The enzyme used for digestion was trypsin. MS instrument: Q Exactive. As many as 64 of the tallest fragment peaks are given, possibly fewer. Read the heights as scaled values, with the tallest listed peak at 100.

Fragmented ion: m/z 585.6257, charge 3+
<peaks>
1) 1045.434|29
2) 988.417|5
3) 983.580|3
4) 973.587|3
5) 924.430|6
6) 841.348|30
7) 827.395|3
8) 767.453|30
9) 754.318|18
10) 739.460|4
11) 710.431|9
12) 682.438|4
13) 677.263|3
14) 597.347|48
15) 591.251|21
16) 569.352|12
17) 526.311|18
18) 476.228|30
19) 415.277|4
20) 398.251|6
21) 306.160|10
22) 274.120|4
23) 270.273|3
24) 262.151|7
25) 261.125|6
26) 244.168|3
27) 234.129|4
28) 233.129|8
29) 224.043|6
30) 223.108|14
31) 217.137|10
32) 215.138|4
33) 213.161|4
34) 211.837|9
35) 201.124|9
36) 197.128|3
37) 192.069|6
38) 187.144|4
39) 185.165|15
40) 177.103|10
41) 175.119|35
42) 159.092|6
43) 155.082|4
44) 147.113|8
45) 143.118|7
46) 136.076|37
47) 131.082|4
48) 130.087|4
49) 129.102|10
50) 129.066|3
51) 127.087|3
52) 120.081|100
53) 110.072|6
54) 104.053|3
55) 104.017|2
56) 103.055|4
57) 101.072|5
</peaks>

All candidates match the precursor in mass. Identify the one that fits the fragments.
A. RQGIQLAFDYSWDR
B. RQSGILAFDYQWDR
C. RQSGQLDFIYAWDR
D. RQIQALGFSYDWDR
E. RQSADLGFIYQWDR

The answer is D.

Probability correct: 99%
Peaks accounted for: 101.072 = imm(Q); 120.081 = imm(F); 136.076 = imm(Y); 159.092 = imm(W); 175.119 = y1+; 398.251 = b3+; 476.228 = y3+; 526.311 = b4+; 569.352 = a5+; 591.251 = y4+; 597.347 = b5+; 682.438 = a6+; 710.431 = b6+; 739.460 = a7+; 754.318 = y5+; 767.453 = b7+; 841.348 = y6+; 988.417 = y7+; 1045.434 = y8+